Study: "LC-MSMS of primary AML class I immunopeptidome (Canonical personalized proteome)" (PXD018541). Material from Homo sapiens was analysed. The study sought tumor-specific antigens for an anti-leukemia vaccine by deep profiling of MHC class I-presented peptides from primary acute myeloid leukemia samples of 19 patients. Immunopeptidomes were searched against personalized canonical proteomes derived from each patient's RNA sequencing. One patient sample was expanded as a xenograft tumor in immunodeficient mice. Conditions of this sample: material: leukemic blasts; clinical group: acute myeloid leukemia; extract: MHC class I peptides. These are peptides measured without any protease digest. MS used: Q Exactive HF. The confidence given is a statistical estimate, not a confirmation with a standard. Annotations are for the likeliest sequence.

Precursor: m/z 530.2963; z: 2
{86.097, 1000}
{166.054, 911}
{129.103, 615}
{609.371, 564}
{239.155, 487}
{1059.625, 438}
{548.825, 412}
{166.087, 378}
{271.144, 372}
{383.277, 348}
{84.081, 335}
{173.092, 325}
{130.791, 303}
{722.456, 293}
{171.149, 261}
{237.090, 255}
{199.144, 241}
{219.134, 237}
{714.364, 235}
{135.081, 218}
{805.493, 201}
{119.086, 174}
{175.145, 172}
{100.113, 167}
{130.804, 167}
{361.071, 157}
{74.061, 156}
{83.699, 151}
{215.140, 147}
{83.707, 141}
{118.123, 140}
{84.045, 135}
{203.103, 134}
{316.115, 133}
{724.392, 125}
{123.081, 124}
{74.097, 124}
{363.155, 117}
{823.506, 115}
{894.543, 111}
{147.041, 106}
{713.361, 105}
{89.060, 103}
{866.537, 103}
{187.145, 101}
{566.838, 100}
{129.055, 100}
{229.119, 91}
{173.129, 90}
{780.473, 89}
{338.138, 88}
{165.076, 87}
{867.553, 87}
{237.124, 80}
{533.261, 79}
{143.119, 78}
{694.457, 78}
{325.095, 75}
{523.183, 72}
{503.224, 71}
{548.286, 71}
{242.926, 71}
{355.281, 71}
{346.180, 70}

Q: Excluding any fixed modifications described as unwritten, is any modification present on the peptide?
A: Yes. Modification entry: oxidation on M9.

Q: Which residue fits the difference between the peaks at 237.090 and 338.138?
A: Spacing 101.048 -> threonine (T), residue mass 101.048.

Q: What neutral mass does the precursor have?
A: The m/z less the proton mass (1.00728), all multiplied by 2, is 1058.578 Da.

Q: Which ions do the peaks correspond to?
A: 166.054 (y1), 237.090 (y2), 338.138 (y3), 383.277 (b3), 609.371 (b5), 722.456 (b6), 823.506 (b7), 894.543 (b8), 173.092 (y2-CH4SO), 805.493 (b7-H2O), 355.281 (a3), 694.457 (a6), 74.061 (T immonium), 84.045 (E-H2O immonium), 86.097 (L/I immonium)

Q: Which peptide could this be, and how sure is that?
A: RIIPEITAM[+15.9949] - confident

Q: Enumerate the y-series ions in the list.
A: y1, y2 and y3.

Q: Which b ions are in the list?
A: b3, b5, b6, b7 and b8.